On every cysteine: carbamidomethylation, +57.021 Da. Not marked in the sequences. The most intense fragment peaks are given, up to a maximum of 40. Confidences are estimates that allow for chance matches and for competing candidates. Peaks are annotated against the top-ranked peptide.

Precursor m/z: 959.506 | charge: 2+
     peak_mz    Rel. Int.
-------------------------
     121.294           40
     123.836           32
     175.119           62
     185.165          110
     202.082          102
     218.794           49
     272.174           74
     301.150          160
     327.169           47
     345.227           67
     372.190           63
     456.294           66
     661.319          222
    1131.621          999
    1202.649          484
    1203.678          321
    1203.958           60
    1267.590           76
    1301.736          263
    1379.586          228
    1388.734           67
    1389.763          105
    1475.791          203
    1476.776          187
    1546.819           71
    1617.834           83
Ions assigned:
175.119  y1
345.227  y3
1131.621  y10
1202.649  y11
1301.736  y12
1388.734  y13
1475.791  y14
1546.819  y15
1617.834  y16
202.082  b2
301.150  b3
372.190  b4
Sequence: SNVAASSVAPFQITAEGIR [very high, 99%]
Modified residues: none; Chemical formula: C83H136N24O28; Monoisotopic mass: 1916.9956 Da; Explained intensity: 62%; Cleavages seen: 10 of 18; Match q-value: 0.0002; Protein: DNA repair protein RAD51 homolog 3 (LOC113499684, A0A7E5W5W4); Organism: Trichoplusia ni; Neutral mass: 1916.997 Da

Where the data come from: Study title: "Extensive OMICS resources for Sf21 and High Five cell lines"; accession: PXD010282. Organisms in this study: Spodoptera frugiperda and Trichoplusia ni. The sample: strain: High Five; material: cells; extract: tryptic peptides, high pH reversed-phase prefractionated; method: MaxQuant Andromeda peak list, HCD FTMS. Proteins were subjected to digestion with trypsin. Fragment peaks have been charge-reduced to 1+ wherever their charge could be determined.